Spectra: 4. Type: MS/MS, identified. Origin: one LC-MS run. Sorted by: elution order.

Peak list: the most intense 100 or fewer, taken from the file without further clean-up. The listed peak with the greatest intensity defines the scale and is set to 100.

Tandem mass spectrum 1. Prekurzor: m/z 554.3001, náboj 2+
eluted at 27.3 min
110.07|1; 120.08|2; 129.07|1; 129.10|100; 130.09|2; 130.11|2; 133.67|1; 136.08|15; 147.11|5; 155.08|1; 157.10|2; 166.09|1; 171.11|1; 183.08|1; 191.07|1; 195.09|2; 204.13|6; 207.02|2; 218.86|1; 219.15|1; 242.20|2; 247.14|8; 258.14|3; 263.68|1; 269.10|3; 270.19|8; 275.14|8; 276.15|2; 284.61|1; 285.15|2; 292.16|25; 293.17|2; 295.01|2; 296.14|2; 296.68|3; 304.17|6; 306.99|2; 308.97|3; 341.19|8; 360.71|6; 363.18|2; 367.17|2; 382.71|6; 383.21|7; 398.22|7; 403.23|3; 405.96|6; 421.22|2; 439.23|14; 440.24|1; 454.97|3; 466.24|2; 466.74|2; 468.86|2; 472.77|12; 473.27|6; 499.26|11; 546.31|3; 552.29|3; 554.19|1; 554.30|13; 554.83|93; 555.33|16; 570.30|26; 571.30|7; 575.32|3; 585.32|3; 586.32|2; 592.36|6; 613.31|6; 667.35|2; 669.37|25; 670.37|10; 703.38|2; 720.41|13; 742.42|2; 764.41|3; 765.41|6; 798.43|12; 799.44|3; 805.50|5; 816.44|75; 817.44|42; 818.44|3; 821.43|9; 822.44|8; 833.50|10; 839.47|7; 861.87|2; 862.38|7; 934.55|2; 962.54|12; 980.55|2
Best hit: YKFVATGHGK (confidence 0.99)
Elemental formula: C52H78N14O13; Share of listed intensity explained: 60%; Taxon: Homo sapiens
Fragment matches:
129.10 y1-H2O
816.44 y8
817.44 y8 iso1
570.30 y6
669.37 y7
292.16 b2
136.08 Y immonium
439.23 b3
554.30 precursor^2
472.77 y9^2
798.43 y8-H2O
499.26 y5
670.37 y7 iso1
341.19 y3
275.14 b2-NH3
247.14 internal FV
398.22 y4
571.30 y6 iso1
204.13 y2
473.27 y9^2 iso1
147.11 y1
818.44 y8 iso2
552.29 y6-H2O
799.44 y8-H2O iso1
130.11 y1-H2O iso1
130.09 y1-NH3
421.22 b3-H2O
120.08 F immonium
195.09 internal GH
293.17 b2 iso1
367.17 internal ATGH
440.24 b3 iso1
219.15 internal FV-CO
110.07 H immonium
171.11 internal VA

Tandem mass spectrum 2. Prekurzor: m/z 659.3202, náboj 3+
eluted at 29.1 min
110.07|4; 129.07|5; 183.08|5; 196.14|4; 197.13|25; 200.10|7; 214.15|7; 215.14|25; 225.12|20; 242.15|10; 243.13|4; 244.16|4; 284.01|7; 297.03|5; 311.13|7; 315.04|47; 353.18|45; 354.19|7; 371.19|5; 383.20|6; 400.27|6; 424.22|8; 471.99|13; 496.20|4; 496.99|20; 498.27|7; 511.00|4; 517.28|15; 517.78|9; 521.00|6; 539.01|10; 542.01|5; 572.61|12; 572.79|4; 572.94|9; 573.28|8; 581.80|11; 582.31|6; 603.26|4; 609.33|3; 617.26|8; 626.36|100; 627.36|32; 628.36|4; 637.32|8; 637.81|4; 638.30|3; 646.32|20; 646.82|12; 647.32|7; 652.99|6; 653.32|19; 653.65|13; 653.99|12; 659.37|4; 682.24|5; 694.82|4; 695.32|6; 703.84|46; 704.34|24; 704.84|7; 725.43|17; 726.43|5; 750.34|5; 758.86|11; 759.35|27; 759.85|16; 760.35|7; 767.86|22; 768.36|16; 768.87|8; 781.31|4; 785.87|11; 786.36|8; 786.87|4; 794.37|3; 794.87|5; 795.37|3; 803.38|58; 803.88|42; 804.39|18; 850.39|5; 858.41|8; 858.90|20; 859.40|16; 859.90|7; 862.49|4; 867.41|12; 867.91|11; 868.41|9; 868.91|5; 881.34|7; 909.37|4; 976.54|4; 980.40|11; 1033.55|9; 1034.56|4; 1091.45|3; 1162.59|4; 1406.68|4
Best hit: Q[Deamidated]LQAQDEEGGGHVPERPK (confidence 0.95)
Elemental formula: C82H130N26O31; Share of listed intensity explained: 77%; Taxon: Homo sapiens
Fragment matches:
626.36 y5
803.38 y15^2
703.84 y13^2
353.18 b3-H2O
803.88 y15^2 iso1
627.36 y5 iso1
759.35 y14-NH3^2
215.14 a2
197.13 internal VP
704.34 y13^2 iso1
767.86 y14^2
225.12 b2-H2O
858.90 y16-NH3^2
646.32 y12^2
653.32 precursor-H2O^3
804.39 y15^2 iso2
725.43 y6
768.36 y14^2 iso1
759.85 y14-NH3^2 iso1
859.40 y16-NH3^2 iso1
517.28 y10^2
653.65 precursor-H2O^3 iso1
867.41 y16^2
653.99 precursor-H2O^3 iso2
646.82 y12^2 iso1
867.91 y16^2 iso1
581.80 y11^2
758.86 y14-H2O^2
242.15 internal LQ
868.41 y16^2 iso2
517.78 y10^2 iso1
1033.55 y10
858.41 y16-H2O^2
424.22 b4-H2O
637.32 y12-H2O^2
573.28 y11-NH3^2
617.26 b12-H2O^2
768.87 y14^2 iso2
859.90 y16-NH3^2 iso2
760.35 y14-NH3^2 iso2
704.84 y13^2 iso2
214.15 internal LQ-CO
647.32 y12^2 iso2
200.10 internal QA
354.19 b3-H2O iso1
695.32 y13-NH3^2
383.20 internal PER
400.27 y3
582.31 y11^2 iso1
726.43 y6 iso1
794.87 y15-NH3^2
868.91 y16^2 iso3
371.19 b3
110.07 H immonium
244.16 y2
1034.56 y10 iso1
1162.59 y11
243.13 b2
572.79 y11-H2O^2
976.54 y9
862.49 y7
795.37 y15-NH3^2 iso1
794.37 y15-H2O^2
609.33 y5-NH3

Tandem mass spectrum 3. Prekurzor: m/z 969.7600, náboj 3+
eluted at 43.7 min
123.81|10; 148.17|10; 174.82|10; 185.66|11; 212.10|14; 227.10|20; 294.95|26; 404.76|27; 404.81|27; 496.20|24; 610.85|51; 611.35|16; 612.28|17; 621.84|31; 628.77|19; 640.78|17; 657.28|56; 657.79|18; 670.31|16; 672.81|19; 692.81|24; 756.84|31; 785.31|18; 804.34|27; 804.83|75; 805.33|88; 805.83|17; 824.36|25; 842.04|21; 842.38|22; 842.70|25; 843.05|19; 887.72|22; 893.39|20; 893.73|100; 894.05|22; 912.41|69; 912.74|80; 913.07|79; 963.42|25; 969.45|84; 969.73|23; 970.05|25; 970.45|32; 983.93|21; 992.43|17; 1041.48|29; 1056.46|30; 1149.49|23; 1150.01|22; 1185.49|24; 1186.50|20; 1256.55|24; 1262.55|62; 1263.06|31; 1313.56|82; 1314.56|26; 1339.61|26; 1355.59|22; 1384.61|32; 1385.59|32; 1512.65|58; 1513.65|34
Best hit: [Carbamyl]-EGPGPEDTVQDNLGAAGAEEEQEEHQK (confidence 0.90)
Elemental formula: C117H179N35O52; Share of listed intensity explained: 46%; Taxon: Homo sapiens
Fragment matches:
1313.56 y11
912.74 y26^3 iso1
913.07 y26^3 iso2
912.41 y26^3
1262.55 y23^2
1512.65 y14
657.28 y11^2
1513.65 y14 iso1
1384.61 y12
756.84 y14^2
1263.06 y23^2 iso1
1056.46 y8
1041.48 y19^2
1339.61 y25^2
1314.56 y11 iso1
1256.55 y10
692.81 y12^2
496.20 internal PGPED
1185.49 y9
1149.49 y21^2
1186.50 y9 iso1
628.77 y10^2
657.79 y11^2 iso1
670.31 y5
212.10 internal GPG

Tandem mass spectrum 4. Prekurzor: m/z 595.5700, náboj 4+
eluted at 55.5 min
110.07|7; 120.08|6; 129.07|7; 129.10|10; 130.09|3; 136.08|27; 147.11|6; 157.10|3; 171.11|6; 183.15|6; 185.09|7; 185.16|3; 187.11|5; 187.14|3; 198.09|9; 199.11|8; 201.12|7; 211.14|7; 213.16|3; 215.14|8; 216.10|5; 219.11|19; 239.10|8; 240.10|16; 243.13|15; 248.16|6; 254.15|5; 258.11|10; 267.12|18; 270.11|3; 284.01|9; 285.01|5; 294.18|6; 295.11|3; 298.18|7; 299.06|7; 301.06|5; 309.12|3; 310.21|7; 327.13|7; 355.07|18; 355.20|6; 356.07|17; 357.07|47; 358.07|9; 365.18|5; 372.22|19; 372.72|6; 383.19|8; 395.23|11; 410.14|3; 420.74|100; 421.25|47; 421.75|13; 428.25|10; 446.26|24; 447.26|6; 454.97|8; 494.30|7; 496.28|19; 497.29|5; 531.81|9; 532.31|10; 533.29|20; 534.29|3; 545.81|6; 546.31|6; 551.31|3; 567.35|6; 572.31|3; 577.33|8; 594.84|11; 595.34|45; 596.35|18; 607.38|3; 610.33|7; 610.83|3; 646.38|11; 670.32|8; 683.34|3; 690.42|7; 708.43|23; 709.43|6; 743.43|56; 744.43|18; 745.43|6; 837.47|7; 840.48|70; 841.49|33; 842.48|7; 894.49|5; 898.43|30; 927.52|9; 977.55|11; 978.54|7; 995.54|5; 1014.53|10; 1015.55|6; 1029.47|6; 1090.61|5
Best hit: TPSPLVLEGTIEQSSPPLSPTTK (confidence 0.99)
Elemental formula: C105H175N25O37; Share of listed intensity explained: 61%; Taxon: Homo sapiens
Fragment matches:
420.74 y8^2
840.48 y8
743.43 y7
421.25 y8^2 iso1
841.49 y8 iso1
446.26 y4
708.43 b7
533.29 y5
372.22 y7^2
496.28 b5
744.43 y7 iso1
240.10 internal EQ-H2O
243.13 internal LE
421.75 y8^2 iso2
646.38 y6
395.23 internal PSPL
428.25 y4-H2O
258.11 internal EQ
129.10 y1-H2O
927.52 y9
198.09 internal QS-H2O
577.33 b6-H2O
199.11 b2
383.19 b4
215.14 internal TI
211.14 internal PL
690.42 b7-H2O
185.09 internal PS
310.21 internal PLV
842.48 y8 iso2
837.47 b8
298.18 internal SPL
494.30 internal PSPLV
201.12 internal LS
372.72 y7^2 iso1
709.43 b7 iso1
355.20 a4
147.11 y1
745.43 y7 iso2
248.16 y2
447.26 y4 iso1
183.15 internal PL-CO
171.11 a2
995.54 b10
1090.61 b11-H2O
365.18 b4-H2O
894.49 b9
216.10 internal QS
130.09 y1-NH3
157.10 internal PS-CO
187.14 internal TI-CO
607.38 internal PSPLVL
534.29 y5 iso1
185.16 internal LV-CO
213.16 internal LV

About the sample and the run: This one is from Homo sapiens. Digestion: trypsin. Fragmentation type: HCD.